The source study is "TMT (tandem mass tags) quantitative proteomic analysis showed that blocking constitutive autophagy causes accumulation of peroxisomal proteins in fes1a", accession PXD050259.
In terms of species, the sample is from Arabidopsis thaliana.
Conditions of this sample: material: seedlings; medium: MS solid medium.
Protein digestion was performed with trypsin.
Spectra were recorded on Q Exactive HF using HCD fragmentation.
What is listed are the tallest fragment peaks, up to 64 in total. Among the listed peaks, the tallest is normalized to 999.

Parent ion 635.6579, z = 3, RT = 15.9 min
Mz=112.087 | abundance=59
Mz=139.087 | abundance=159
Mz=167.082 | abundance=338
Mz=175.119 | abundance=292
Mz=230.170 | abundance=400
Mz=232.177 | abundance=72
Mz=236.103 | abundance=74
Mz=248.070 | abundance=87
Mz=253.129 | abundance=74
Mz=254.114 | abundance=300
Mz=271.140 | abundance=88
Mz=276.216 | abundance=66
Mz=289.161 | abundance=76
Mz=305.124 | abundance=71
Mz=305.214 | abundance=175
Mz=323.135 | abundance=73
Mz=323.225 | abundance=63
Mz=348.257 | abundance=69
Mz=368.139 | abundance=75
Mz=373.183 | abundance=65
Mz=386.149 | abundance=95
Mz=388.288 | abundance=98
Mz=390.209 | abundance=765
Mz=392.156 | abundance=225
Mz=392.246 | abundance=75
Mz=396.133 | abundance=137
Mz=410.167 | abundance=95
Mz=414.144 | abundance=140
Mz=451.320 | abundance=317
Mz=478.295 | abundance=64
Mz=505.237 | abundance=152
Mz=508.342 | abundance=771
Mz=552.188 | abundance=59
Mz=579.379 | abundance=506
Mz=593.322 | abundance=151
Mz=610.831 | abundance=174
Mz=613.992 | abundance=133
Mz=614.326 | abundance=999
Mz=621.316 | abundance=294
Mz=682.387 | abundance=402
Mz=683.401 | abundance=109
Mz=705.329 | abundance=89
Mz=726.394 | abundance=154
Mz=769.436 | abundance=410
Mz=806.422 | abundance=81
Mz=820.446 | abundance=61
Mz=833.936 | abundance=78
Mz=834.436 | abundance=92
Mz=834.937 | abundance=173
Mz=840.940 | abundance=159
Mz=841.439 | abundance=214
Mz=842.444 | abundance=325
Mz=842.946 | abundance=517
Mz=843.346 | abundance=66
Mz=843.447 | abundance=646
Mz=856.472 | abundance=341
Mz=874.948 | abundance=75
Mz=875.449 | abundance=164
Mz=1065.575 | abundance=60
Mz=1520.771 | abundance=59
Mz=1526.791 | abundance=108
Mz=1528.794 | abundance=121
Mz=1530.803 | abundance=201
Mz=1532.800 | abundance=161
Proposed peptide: (tmtpro)-SNDM(ox)K(tmtpro)AEDTNR
ID confidence: 0.99
Mods: a TMTpro tag on the N-terminus, oxidation on M4 and a TMTpro tag on K5
Chemical formula: C64[13C]14H131N19[15N]4O29S
Monoisotopic mass: 1903.9555 Da
Residues the ladder does not order: N2-D3, M4-E7
Fragment matches: 614.326 precursor-CH4SO+++, 390.209 y3, 621.316 b3, 175.119 y1, 305.214 intact tag, 505.237 y4, 593.322 a3, 289.161 y2, 392.246 b1, 373.183 y3-NH3, 478.295 a2, 112.087 imm. R-NH3